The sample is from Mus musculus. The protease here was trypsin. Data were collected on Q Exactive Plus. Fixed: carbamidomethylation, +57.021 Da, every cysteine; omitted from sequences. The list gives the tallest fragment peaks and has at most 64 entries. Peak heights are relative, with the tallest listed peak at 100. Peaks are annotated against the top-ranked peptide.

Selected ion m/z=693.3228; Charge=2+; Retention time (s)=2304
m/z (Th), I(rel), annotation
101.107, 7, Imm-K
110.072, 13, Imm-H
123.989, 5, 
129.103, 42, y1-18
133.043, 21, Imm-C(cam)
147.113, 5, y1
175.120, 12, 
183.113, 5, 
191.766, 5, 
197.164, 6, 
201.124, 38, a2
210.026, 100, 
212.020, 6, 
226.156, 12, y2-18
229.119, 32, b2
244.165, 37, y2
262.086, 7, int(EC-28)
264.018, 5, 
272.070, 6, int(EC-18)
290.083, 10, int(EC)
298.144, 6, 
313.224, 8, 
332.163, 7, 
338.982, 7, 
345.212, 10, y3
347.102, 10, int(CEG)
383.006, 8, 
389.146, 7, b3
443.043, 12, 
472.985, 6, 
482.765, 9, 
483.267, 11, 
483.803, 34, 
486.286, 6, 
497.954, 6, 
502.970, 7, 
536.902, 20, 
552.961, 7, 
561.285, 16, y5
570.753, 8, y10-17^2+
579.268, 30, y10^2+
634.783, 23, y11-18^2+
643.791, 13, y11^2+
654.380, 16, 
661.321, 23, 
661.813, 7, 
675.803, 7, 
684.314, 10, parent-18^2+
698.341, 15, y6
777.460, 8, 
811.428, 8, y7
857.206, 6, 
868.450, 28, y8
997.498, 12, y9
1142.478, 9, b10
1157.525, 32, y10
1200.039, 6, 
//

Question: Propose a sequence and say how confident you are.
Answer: VECEGLHSETPK
Confidence: 99%

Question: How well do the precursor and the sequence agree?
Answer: The calculated value is m/z 693.3219, and the resulting error is +1.3 ppm.